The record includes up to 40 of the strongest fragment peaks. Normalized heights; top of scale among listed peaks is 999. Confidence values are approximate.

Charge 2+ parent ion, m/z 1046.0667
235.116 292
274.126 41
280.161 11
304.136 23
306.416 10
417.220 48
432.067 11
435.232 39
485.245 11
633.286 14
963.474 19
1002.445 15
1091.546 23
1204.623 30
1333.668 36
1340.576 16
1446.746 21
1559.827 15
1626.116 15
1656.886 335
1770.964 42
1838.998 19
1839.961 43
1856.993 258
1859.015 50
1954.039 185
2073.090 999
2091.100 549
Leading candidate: HPSLPLLELQEIMTSVAGR - 0.99
Formula: C92H155N25O28S
Theoretical neutral mass: 2090.1194 Da
Mass error: -0.3 ppm
Bond coverage: 9 of 18
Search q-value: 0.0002
Organism: Homo sapiens
Measured neutral mass: 2090.119 Da
Residues the ladder does not order: S3-L4, E11-R19
Marked peaks:
235.116,b2
304.136,b3-H2O
417.220,b4-H2O
435.232,b4
963.474,y9
1091.546,y10
1204.623,y11
1333.668,y12
1446.746,y13
1559.827,y14
1656.886,y15
1838.998,y17-H2O
1839.961,y17-NH3
1856.993,y17
1954.039,y18
2091.100,precursor

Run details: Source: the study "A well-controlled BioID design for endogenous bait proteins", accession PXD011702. Sampled organism(s): Homo sapiens. Conditions of this sample: strain: HCT116; material: cells; treatment: doxorubicin and biotin; dose: doxorubicin 1 µM; biotin 50 µM; time: 24 h; medium: McCoy's 5A with dialyzed FBS; extract: streptavidin enrichment of biotinylated proteins. For digestion, trypsin was used. The peptides were measured on Q Exactive. Multiply charged fragments may be listed at their singly charged m/z, since the data were charge-deconvoluted.